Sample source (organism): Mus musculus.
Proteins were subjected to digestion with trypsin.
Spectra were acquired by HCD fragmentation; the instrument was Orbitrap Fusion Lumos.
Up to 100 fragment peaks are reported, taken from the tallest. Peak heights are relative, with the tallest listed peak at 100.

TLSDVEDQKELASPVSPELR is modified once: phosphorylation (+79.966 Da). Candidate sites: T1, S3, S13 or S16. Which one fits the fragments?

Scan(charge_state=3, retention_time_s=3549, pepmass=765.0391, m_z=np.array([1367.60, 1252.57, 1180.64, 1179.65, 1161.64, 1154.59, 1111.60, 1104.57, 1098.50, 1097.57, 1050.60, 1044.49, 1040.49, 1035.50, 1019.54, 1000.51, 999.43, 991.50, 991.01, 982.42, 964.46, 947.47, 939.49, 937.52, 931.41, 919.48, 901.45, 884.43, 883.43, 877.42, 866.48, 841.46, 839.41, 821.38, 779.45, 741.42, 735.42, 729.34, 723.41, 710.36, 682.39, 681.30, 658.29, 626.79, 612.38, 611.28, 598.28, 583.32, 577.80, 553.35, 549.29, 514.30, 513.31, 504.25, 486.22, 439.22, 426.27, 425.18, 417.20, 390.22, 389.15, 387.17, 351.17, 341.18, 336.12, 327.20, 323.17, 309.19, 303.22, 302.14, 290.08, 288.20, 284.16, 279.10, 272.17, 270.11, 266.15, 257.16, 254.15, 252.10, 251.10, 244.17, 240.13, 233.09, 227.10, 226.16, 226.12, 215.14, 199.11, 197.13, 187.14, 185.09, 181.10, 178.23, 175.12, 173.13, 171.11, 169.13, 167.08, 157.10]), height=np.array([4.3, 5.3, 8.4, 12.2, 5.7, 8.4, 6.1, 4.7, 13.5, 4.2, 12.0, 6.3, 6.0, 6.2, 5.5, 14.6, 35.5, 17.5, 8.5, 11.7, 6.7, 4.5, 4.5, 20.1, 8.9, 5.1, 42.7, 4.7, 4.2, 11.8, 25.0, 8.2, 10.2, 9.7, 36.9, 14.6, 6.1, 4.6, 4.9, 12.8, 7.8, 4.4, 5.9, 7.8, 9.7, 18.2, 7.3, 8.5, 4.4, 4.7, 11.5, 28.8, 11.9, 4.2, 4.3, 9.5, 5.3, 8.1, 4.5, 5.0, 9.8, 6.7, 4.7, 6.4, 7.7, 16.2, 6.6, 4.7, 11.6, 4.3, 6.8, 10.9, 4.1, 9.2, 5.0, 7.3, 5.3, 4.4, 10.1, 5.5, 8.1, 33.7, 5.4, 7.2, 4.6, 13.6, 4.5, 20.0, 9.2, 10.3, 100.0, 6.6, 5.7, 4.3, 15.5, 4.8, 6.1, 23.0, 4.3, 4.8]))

site: S16 | peptide: TLSDVEDQKELASPVS[Phospho]PELR. Ion(s) y(7) 2+ at 439.22, y(5) at 681.30 and y(7) at 877.42: match for S16, no match for S13. The assignment to S16 agrees with y(7) 2+ at 439.22, y(7) at 877.42 and y(8) at 964.46, while the assignment to S3 does not. The ion evidence from b(2) at 215.14, y(7) 2+ at 439.22 and y(7) at 877.42 matches a modified S16 and not a modification on T1.

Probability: 0.99
What each peak is: 187.14 [a(2)], 779.45 [y(7)-H3PO4], 514.30 [y(4)], 866.48 [y(8)-H3PO4], 937.52 [y(9)-H3PO4], 215.14 [b(2)], 991.50 [y(18)-H3PO4 2+ iso1], 175.12 [y(1)], 1179.65 [y(11)-H3PO4], 1050.60 [y(10)-H3PO4], 877.42 [y(7)], 288.20 [y(2)], 197.13 [b(2)-H2O], 439.22 [y(7) 2+], 991.01 [y(18)-H3PO4 2+], 583.32 [y(5)-H3PO4], 682.39 [y(6)-H3PO4], 964.46 [y(8)], 1035.50 [y(9)], 390.22 [y(7)-H3PO4 2+], 417.20 [b(4)], 947.47 [y(17)-H3PO4 2+], 681.30 [y(5)], 302.14 [int. SDV], 284.16 [b(3)-H2O]